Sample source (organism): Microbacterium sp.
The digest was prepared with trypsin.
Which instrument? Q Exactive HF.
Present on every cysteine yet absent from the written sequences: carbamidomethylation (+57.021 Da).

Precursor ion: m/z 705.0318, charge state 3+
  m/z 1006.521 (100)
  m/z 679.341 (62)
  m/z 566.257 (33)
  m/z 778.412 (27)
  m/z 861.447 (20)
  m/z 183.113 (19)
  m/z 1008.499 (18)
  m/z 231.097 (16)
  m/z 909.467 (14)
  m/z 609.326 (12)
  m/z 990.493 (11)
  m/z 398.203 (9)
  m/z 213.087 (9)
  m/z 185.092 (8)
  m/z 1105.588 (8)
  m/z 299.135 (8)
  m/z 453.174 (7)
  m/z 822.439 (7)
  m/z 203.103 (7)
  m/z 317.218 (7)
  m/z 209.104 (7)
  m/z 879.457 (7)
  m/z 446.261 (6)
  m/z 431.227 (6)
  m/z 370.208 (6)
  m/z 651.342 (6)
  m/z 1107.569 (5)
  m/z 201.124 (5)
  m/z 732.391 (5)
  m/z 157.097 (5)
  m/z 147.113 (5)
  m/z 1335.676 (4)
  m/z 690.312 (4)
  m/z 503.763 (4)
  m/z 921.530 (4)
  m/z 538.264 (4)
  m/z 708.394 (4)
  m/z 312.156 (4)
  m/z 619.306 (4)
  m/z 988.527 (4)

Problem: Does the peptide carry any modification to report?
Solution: Negative.

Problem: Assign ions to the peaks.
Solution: [(147.11, "y1"), (317.22, "y3"), (446.26, "y4"), (609.33, "y5"), (708.39, "y6"), (822.44, "y7"), (909.47, "y8"), (1006.52, "y9"), (503.76, "y9^2"), (1105.59, "y10"), (1335.68, "y12"), (209.10, "b2"), (453.17, "b4"), (566.26, "b5"), (679.34, "b6"), (778.41, "b7"), (879.46, "b8"), (1008.50, "b9"), (1107.57, "b10"), (861.45, "b8-H2O"), (431.23, "b8-H2O^2"), (990.49, "b9-H2O"), (538.26, "a5"), (651.34, "a6"), (157.10, "internal PS-CO"), (183.11, "internal VT-H2O"), (185.09, "internal PS"), (201.12, "internal VT"), (203.10, "internal TE-CO"), (213.09, "internal TE-H2O"), (231.10, "internal TE"), (299.14, "internal PSN"), (398.20, "internal VPSN"), (690.31, "internal PSNVYE")]

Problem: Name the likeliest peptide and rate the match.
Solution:
  HAEDLLVTEVPSNVYEGLK, probability 99%

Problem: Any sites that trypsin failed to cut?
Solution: No missed cleavages.